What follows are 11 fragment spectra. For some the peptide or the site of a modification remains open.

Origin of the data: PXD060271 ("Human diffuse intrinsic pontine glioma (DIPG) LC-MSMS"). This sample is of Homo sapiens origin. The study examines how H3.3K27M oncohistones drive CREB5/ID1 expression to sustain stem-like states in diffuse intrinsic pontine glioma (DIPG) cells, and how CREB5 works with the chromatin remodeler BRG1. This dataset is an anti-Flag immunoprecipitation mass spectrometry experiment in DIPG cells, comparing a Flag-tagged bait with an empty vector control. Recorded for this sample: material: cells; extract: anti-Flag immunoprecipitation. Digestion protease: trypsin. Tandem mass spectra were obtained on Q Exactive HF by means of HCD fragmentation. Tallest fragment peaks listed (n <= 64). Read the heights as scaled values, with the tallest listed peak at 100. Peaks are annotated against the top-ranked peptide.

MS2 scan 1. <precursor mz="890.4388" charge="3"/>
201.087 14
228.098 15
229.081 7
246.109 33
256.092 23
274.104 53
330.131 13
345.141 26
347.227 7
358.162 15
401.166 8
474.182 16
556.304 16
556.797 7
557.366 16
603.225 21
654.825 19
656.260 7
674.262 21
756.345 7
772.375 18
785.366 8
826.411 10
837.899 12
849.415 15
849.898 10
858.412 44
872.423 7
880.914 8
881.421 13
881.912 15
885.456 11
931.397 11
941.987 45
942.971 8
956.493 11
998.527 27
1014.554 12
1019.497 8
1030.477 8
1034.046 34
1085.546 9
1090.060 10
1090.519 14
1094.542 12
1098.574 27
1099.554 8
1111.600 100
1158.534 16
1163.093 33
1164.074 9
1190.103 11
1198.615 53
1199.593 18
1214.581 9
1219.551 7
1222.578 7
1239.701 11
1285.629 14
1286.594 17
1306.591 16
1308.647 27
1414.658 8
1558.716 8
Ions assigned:
mz,ion
347.227,y3 +TVK
557.366,y5 +PI
1014.554,y10
1111.600,y11 +P
556.304,y11++
1239.701,y12 +K
941.987,y18++
998.527,y19++ +I
1034.046,y20++ +A
1098.574,y21++ +E
1163.093,y22++ +E
1198.615,y23++ +A
274.104,b2 +SE(+57.02)
345.141,b3 +A
474.182,b4 +E
603.225,b5 +E
674.262,b6 +A
1558.716,b14
1090.060,y21-NH3++
1190.103,y23-NH3++
256.092,b2-H2O
656.260,b6-H2O
246.109,a2
201.087,AE internal
330.131,AEE internal
401.166,AEEA internal
Candidate: SE(+57.02)AEEAITSFNGHKPPGSSEPITVK [speculative, 20%]; alternatively (+57.02)-SEAEEAITSFNGHKPPGSSEPITVK [speculative, 20%]
The doubt is over which residue is modified.

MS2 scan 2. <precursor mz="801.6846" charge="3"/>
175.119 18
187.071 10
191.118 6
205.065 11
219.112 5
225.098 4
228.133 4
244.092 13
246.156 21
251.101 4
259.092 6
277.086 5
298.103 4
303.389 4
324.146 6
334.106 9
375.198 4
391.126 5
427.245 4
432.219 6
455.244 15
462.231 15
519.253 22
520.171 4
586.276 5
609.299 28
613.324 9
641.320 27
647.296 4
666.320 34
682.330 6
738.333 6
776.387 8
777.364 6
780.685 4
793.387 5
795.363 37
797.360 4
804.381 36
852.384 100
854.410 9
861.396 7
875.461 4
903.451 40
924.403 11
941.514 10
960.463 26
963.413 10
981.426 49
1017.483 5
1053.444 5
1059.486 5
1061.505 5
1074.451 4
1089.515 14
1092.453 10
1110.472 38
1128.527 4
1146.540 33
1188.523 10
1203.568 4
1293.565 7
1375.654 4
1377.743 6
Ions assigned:
mz,ion
175.119,y1 +R
246.156,y2 +A
375.198,y3 +E
462.231,y4 +S
609.299,y5 +F
795.363,y6 +E(+57.02)
852.384,y7 +G
981.426,y8 +E
1110.472,y9 +E
219.112,b2 +AF
455.244,b4 +VH
641.320,b5 +W
804.381,b6 +Y
903.451,b7 +V
960.463,b8 +G
1089.515,b9 +E
1146.540,b10 +G
1293.565,b11 +M(+15.99)
647.296,b11++
963.413,y8-H2O
1092.453,y9-H2O
1128.527,b10-H2O
191.118,a2
427.245,a4
613.324,a5
776.387,a6
875.461,a7
187.071,GE internal
205.065,GM(+15.99) internal
244.092,GE(+57.02) internal
259.092,EE internal
277.086,M(+15.99)E internal
324.146,HW internal
334.106,EGM(+15.99) internal
391.126,GEGM(+15.99) internal
586.276,VHWY internal
Candidate: AFVHWYVGEGM(+15.99)EEGE(+57.02)FSEAR [speculative, 25%]; alternatively AFVHWYVGEGM(+15.99)EE(+57.02)GEFSEAR [speculative, 25%]; alternatively AFVHWYVGEGM(+15.99)EEGEFSE(+57.02)AR [speculative, 20%]
The doubt is over which residue is modified.

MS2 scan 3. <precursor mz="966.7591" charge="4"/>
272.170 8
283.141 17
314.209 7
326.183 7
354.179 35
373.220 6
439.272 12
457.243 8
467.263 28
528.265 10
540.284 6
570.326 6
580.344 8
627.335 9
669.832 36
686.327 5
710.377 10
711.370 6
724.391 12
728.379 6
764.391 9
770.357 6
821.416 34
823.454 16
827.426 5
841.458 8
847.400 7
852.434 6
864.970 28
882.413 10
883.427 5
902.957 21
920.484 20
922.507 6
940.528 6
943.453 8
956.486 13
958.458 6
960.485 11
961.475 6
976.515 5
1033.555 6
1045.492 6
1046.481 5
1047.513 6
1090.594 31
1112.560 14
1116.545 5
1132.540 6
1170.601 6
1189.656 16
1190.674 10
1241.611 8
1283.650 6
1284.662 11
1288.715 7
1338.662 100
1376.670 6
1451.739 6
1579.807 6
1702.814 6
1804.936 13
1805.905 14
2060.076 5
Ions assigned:
mz,ion
457.243,y3 +YFK
570.326,y4 +I
827.426,y6 +QE
956.486,y7 +E
528.265,y8++ +V
1112.560,y9 +G
1241.611,y10 +E
1338.662,y11 +P
669.832,y11++
1451.739,y12 +I
1579.807,y14 +GA
1804.936,y16 +PQ
902.957,y16++
847.400,b9
960.485,b10 +L
1047.513,b11 +S
1376.670,b14 +SIE
2060.076,b21
943.453,b10-NH3
1116.545,b12-H2O
1702.814,b18-H2O
283.141,PQG internal
314.209,SII internal
354.179,PQGA internal
467.263,PQGAI internal
Candidate: GIFNSN(+0.98)GGVLSSIETGVSIIIPQGAIPEGVEQEIYFK [fair, 70%]; alternatively GIFN(+0.98)SNGGVLSSIETGVSIIIPQGAIPEGVEQEIYFK [speculative, 15%]
The doubt is over which residue is modified.

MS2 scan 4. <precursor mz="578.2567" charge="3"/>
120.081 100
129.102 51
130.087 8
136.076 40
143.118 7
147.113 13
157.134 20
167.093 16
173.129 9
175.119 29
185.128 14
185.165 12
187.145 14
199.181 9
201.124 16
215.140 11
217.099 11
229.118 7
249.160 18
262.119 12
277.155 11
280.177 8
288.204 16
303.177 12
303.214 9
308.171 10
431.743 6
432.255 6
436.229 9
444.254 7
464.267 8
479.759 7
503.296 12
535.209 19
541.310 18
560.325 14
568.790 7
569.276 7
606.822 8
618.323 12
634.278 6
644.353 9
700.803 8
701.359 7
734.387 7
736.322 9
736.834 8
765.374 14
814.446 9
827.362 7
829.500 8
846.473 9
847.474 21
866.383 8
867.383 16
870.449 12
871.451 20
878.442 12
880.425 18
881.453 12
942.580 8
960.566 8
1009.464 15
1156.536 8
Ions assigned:
mz,ion
175.119,y1 +R
303.214,y2 +K
432.255,y3 +E
503.296,y4 +A
880.425,y7 +DM(+31.99)V
1009.464,y8 +E
1156.536,y9 +F
700.803,y11++ +DE
736.322,y12++ +A
262.119,b2 +FN
634.278,y10-H2O++
120.081,F immonium
Candidate: FNADEFEDM(+31.99)VAEKR [good, 90%]

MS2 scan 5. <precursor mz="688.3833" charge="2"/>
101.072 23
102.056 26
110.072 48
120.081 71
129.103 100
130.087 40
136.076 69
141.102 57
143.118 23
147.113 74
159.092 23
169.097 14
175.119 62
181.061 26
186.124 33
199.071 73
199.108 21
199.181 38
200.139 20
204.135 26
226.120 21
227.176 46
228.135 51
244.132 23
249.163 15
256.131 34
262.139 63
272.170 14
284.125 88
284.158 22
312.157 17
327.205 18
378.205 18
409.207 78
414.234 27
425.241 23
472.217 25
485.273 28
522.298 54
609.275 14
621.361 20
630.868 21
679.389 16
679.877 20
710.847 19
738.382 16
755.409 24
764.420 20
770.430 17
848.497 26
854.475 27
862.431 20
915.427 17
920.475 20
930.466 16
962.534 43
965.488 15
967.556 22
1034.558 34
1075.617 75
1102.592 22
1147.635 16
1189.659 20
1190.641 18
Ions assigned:
mz,ion
147.113,y1 +K
262.139,y2 +D
409.207,y3 +F
522.298,y4 +L
621.361,y5 +V
848.497,y7 +NL
962.534,y8 +N
1075.617,y9 +L
630.868,y10++ +K(+57.02)
414.234,b3 +DK(+57.02)L
755.409,b6 +NNL
378.205,b6++
854.475,b7 +V
967.556,b8 +L
129.103,y1-H2O
130.087,y1-NH3
244.132,y2-H2O
284.125,b2-NH3
738.382,b6-NH3
679.877,precursor-NH3++
200.139,LN-CO internal
228.135,LN internal
327.205,NLV internal
120.081,F immonium
Candidate: DK(+57.02)LNNLVLFDK [tentative, 60%]; alternatively (+57.02)-DKLNNLVLFDK [speculative, 10%]; alternatively D(+57.02)KLNNLVLFDK [speculative, 5%]
The doubt is over which residue is modified.

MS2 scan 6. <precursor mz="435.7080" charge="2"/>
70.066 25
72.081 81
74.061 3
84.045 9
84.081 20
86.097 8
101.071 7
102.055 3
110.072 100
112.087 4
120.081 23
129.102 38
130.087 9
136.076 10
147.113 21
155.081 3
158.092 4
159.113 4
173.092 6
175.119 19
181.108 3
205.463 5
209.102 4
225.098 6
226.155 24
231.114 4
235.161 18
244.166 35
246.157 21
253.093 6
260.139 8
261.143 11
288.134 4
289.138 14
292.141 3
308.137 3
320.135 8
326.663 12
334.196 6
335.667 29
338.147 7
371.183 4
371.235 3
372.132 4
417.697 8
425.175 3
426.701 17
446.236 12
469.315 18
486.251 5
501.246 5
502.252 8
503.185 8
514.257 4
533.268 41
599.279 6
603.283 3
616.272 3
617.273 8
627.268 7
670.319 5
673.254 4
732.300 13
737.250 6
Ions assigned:
mz,ion
175.119,y1 +R
246.157,y2 +A
446.236,y4 +AE
533.268,y5 +S
670.319,y6 +H
335.667,y6++
371.183,y7++ +A
338.147,b3 +EAH
425.175,b4 +S
158.092,y1-NH3
326.663,y6-H2O++
320.135,b3-H2O
102.055,a1
173.092,a2
426.701,precursor-H2O++
84.045,E-H2O immonium
110.072,H immonium
112.087,R-NH3 immonium
Candidate: EAHSAEAR [firm, 99%]

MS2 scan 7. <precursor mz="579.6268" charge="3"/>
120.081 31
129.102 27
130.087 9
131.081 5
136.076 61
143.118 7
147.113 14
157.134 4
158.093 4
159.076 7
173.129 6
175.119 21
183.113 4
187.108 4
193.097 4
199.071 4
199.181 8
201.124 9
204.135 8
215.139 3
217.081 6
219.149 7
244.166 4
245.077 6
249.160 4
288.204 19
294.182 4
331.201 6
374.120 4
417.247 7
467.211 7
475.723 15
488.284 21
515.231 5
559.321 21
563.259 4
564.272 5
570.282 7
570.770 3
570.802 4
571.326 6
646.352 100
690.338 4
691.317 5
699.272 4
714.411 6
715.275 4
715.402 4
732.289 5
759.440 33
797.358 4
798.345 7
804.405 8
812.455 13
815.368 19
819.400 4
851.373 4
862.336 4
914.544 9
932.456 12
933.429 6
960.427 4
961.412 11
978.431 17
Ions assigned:
mz,ion
175.119,y1 +R
288.204,y2 +L
417.247,y3 +E
488.284,y4 +A
559.321,y5 +A
646.352,y6 +S
759.440,y7 +I
819.400,y15++
815.368,b8
978.431,b9 +Y
158.093,y1-NH3
797.358,b8-H2O
798.345,b8-NH3
960.427,b9-H2O
961.412,b9-NH3
219.149,a2
131.081,SA-CO internal
159.076,SA internal
173.129,IS-CO internal
183.113,IS-H2O internal
201.124,IS internal
120.081,F immonium
136.076,Y immonium
Candidate: VFD(-18.01)KDGNGYISAAELR [tentative, 45%]; alternatively VFDKD(-18.01)GNGYISAAELR [tentative, 45%]
The doubt is over which residue is modified.

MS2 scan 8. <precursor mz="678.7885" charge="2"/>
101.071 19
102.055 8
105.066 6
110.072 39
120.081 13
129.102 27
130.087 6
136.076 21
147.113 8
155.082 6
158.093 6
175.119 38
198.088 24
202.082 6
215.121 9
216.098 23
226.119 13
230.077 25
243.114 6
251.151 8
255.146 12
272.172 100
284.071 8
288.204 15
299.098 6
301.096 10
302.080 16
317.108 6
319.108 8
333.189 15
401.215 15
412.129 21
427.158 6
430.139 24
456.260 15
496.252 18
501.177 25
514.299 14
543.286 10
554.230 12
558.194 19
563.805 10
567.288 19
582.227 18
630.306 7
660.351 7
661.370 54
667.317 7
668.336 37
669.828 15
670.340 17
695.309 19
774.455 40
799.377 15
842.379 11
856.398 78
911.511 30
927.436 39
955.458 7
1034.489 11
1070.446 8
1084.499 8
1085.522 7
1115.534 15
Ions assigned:
mz,ion
175.119,y1 +R
333.189,y3 +GT
496.252,y4 +Y
567.288,y5 +A
668.336,y6 +T
799.377,y7 +M
856.398,y8 +G
927.436,y9 +A
319.108,b3 +C(+57.02)AS
430.139,b4 +Q(-17.03)
501.177,b5 +A
558.194,b6 +G
158.093,y1-NH3
301.096,b3-H2O
412.129,b4-H2O
136.076,Y immonium
Candidate: C(+57.02)ASQ(-17.03)AGMTAYGTR [fair, 75%]

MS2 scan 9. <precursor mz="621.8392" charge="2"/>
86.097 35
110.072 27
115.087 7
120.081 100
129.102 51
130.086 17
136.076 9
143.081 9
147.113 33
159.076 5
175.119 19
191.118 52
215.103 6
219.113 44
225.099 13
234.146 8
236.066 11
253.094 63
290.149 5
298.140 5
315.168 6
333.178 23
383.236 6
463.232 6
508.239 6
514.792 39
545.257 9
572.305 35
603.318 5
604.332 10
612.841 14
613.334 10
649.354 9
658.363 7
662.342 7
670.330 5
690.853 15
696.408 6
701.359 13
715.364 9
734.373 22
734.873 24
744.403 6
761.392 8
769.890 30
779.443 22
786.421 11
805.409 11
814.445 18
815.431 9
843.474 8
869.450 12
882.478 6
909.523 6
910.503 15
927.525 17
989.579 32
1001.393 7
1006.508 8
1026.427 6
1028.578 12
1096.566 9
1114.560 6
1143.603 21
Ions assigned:
mz,ion
147.113,y1 +K
333.178,y3 +GE
545.257,y5 +PD
701.359,y6 +R
814.445,y7 +I
927.525,y8 +L
1028.578,y9 +T
514.792,y9++
1143.603,y10 +N(+0.98)
572.305,y10++
215.103,b2 +VN(+0.98)
910.503,b8
1096.566,b10 +GE
129.102,y1-H2O
130.086,y1-NH3
315.168,y3-H2O
909.523,y8-H2O
298.140,b3-H2O
86.097,L/I immonium
Candidate: VN(+0.98)TLIRPDGEK [firm, 99%]

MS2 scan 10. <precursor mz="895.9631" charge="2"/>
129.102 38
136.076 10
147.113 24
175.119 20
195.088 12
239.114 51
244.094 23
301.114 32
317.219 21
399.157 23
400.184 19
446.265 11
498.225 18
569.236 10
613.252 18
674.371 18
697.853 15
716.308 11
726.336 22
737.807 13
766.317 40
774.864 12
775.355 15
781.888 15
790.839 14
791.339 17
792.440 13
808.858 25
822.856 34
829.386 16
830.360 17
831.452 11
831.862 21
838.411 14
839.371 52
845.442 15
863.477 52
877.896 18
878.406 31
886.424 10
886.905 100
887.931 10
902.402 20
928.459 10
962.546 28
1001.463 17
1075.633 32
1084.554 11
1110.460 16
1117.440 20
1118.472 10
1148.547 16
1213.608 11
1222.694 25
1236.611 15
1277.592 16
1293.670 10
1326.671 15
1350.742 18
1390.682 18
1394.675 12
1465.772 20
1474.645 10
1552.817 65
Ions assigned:
mz,ion
175.119,y1 +R
792.440,y6
863.477,y7 +A
962.546,y8 +V
1075.633,y9 +L
1222.694,y10 +F
1465.772,y12 +DQ
1552.817,y13 +S
845.442,y14++ +H
239.114,b2 +TH
569.236,b5 +SDQ
716.308,b6 +F
829.386,b7 +L
928.459,b8 +V
Candidate: THSDQFLVAFKE(+57.02)VGR [tentative, 50%]; alternatively THSDQFLVAFK(+57.02)EVGR [speculative, 25%]
The doubt is over which residue is modified.

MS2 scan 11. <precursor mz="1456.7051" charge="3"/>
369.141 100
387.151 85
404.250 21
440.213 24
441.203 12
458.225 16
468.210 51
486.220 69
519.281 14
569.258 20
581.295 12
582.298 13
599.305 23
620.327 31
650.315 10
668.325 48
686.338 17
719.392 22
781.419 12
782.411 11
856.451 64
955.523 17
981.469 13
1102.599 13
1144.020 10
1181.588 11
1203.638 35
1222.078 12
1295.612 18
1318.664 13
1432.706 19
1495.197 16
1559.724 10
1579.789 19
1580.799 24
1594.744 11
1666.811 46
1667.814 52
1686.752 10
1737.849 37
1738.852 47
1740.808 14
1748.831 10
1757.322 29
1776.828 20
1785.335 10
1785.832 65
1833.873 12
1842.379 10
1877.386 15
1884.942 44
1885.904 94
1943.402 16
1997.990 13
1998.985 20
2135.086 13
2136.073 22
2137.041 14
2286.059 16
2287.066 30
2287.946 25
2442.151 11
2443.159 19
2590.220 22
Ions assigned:
mz,ion
404.250,y4
519.281,y5 +D
620.327,y6 +T
719.392,y7 +V
955.523,y9 +VH
1102.599,y10 +F
1203.638,y11 +T
1318.664,y12 +D
1432.706,y13 +N
1579.789,y14 +F
1666.811,y15 +S
1737.849,y16 +A
1884.942,y17 +F
1997.990,y18 +I
2135.086,y19 +H
2286.059,y20 +C(+47.98)
2442.151,y22 +GV
1594.744,y29++
1785.335,y33++
387.151,b3 +EEQ
486.220,b4 +V
599.305,b5 +I
686.338,b6 +S
856.451,b8 +LG
1776.828,y33-NH3++
369.141,b3-H2O
468.210,b4-H2O
581.295,b5-H2O
668.325,b6-H2O
781.419,b7-H2O
458.225,a4
1580.799,y14 13C
1667.814,y15 13C
1738.852,y16 13C
1998.985,y18 13C
2136.073,y19 13C
2287.066,y20 13C
2443.159,y22 13C
Candidate: EEQVISLGPQVAEGENVFGVC(+47.98)HIFASFNDTFVHVTDLSGK [good, 85%]